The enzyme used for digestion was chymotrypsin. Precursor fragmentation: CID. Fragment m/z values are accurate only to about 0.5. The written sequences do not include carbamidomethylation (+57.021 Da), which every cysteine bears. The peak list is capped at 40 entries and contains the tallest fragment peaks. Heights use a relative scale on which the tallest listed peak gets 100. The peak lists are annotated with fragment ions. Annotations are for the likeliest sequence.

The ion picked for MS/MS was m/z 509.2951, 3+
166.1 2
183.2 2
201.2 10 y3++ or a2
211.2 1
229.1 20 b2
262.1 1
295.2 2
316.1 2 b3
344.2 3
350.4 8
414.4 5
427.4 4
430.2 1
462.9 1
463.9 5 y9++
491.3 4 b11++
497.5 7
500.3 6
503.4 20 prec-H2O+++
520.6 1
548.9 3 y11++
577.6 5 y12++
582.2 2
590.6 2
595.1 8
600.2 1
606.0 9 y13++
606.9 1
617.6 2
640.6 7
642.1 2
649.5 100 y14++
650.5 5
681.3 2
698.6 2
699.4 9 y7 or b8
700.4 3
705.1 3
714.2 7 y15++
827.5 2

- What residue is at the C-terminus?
  Leucine or isoleucine, symbol L/I.

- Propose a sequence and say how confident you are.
  VESGGGLVKPGGSLRL
Reliability: 99%

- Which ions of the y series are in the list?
  y9, y11, y12, y13, y14 and y15.

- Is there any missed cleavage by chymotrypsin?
  The missed-cleavage count is 2, with no cut after L7 and L14.

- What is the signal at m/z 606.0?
  The ion y13++ gives the peak at m/z 606.0; it corresponds to the last 13 residues (GGGLVKPGGSLRL), charge 2+.